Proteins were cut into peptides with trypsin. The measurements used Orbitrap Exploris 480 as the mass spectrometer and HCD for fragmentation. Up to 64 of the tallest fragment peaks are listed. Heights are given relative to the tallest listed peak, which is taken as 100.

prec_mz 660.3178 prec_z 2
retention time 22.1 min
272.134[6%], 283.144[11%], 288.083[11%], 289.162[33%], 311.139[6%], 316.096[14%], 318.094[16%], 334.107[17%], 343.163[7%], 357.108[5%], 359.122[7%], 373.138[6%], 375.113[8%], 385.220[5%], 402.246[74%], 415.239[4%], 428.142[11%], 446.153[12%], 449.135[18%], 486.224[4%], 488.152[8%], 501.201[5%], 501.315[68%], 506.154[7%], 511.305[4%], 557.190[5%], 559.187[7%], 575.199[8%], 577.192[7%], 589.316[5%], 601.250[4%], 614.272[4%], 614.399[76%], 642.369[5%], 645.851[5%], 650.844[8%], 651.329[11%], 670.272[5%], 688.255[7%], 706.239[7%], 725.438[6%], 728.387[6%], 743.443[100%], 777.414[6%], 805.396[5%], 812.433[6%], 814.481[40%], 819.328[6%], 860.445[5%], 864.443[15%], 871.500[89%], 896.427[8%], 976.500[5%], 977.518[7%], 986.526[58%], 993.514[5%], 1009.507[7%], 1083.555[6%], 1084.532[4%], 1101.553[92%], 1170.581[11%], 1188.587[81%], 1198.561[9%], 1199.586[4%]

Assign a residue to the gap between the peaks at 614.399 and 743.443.
Observed difference: 129.044. Matching residue: glutamate (E). Residue mass: 129.043.

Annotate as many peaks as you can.
y2-NH3 = 272.134, internal-DDG = 288.083, y2 = 289.162, b3-H2O = 316.096, internal-SDD = 318.094, b3 = 334.107, internal-DDGA = 359.122, internal-DGAE = 373.138, internal-SDDG = 375.113, y3-NH3 = 385.220, y3 = 402.246, b4 = 449.135, y4 = 501.315, b5 = 506.154, b6-H2O = 559.187, b6 = 577.192, y5 = 614.399, b7 = 706.239, y6-H2O = 725.438, y6 = 743.443, y7 = 814.481, y8 = 871.500, y9 = 986.526, y10-NH3 = 1084.532, y10 = 1101.553, y11-H2O = 1170.581, y11 = 1188.587

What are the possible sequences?
MSDDGAELVLNR (99%)

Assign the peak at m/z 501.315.
m/z 501.315 is identified as y4, representing the last 4 residues (VLNR), charge 1+.

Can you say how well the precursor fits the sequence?
Calculated m/z 660.3166 implies an error of +1.8 ppm.

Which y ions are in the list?
y2, y3, y4, y5, y6, y7, y8, y9, y10 and y11.

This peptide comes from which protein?
Peptidase, M20 (Glutamate carboxypeptidase) family (MXAN_0543, Q1DEW1), residues 351 to 362.